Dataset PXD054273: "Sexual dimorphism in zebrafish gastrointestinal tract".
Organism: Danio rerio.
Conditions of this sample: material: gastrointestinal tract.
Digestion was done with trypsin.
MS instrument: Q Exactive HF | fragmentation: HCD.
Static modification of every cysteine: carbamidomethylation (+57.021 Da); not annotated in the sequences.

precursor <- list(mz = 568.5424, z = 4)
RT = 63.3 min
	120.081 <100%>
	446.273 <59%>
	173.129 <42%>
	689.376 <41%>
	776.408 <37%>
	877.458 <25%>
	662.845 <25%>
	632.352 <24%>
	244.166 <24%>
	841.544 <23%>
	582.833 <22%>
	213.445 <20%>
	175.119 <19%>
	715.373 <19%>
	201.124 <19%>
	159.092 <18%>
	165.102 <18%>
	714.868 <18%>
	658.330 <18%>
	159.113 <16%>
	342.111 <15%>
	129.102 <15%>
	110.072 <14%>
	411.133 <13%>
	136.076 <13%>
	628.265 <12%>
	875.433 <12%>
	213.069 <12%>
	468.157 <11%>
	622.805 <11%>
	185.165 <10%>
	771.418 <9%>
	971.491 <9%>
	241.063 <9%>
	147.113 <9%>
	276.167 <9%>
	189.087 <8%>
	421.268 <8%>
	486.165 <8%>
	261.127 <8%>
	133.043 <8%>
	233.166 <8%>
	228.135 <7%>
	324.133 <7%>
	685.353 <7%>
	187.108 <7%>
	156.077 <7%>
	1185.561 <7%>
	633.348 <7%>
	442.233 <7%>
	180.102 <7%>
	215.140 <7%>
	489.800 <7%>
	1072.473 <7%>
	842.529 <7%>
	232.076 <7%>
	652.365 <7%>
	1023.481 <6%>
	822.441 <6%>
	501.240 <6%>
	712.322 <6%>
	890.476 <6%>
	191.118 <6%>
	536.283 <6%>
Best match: TVDGQQTIIACIEGHKFEPK (99%)
Mods: only the fixed ones
Molecular formula: C99H159N27O32S
Calculated mass: 2270.1365 Da
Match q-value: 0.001
Residues the ladder does not order: T1-V2, D3-Q5, Q6-T7, C11-I12, E13-F17
Annotated peaks:
imm H 110.072
imm F 120.081
y1-H2O 129.102
imm C(cam) 133.043
y1 147.113
a2 173.129
y3++ 187.108
b2 201.124
y2 244.166
int EGH 324.133
b5 501.240
y10++ 622.805
y11++ 658.330
b7-H2O 712.322
y12++ 714.868
y12++ isotope 715.373
y13++ 771.418
y15-NH3++ 877.458
y8 971.491